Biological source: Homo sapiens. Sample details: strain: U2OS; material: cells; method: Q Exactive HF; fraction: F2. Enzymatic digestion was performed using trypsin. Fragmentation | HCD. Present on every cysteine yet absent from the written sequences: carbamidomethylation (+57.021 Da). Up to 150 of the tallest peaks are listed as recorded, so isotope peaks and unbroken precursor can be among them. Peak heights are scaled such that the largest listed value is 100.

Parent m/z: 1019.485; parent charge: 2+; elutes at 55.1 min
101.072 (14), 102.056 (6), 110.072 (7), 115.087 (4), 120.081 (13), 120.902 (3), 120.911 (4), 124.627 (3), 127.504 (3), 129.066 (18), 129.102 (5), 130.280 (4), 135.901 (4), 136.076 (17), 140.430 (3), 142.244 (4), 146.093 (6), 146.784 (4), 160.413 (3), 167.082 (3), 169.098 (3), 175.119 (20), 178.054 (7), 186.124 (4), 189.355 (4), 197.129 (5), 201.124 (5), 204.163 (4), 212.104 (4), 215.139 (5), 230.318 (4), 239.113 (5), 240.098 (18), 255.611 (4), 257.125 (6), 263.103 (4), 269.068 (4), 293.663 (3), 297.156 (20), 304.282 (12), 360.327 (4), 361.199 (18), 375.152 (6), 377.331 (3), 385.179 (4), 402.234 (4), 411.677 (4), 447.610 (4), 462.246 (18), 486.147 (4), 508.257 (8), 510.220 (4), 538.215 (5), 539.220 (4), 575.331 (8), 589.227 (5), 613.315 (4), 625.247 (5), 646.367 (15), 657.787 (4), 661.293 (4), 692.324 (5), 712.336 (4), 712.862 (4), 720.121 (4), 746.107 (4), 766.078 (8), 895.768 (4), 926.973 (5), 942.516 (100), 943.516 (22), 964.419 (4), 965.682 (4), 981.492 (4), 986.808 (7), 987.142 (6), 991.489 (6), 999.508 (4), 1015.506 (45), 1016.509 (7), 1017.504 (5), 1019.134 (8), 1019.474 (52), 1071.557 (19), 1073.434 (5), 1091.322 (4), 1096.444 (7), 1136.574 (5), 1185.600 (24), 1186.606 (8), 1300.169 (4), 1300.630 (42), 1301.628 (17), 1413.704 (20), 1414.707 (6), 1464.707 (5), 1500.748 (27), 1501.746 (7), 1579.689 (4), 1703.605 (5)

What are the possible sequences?
#1 STADYSLDNEPAQALTWR	99%

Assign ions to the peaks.
101.072 -> imm Q | 102.056 -> imm E | 136.076 -> imm Y | 169.098 -> internal-PA | 175.119 -> y1 | 197.129 -> internal-LT-H2O | 201.124 -> internal-SL | 215.139 -> internal-LT | 297.156 -> internal-PAQ | 361.199 -> y2 | 375.152 -> b4 | 462.246 -> y3 | 510.220 -> a5 | 538.215 -> b5 | 575.331 -> y4 | 625.247 -> b6 | 646.367 -> y5 | 942.516 -> y8 | 943.516 -> y8+i | 1019.474 -> parent²⁺ | 1071.557 -> y9 | 1096.444 -> b10 | 1185.600 -> y10 | 1186.606 -> y10+i | 1300.630 -> y11 | 1301.628 -> y11+i | 1413.704 -> y12 | 1414.707 -> y12+i | 1500.748 -> y13 | 1501.746 -> y13+i

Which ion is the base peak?
m/z: 942.516 | Ion: y8 | Description: the last 8 residues (PAQALTWR), charge 1+

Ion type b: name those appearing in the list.
b4, b5, b6 and b10.

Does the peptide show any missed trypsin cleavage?
No missed cleavages.

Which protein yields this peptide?
Zinc finger and SCAN domain-containing protein 20 (ZSCAN20, P17040), residues 286 to 303.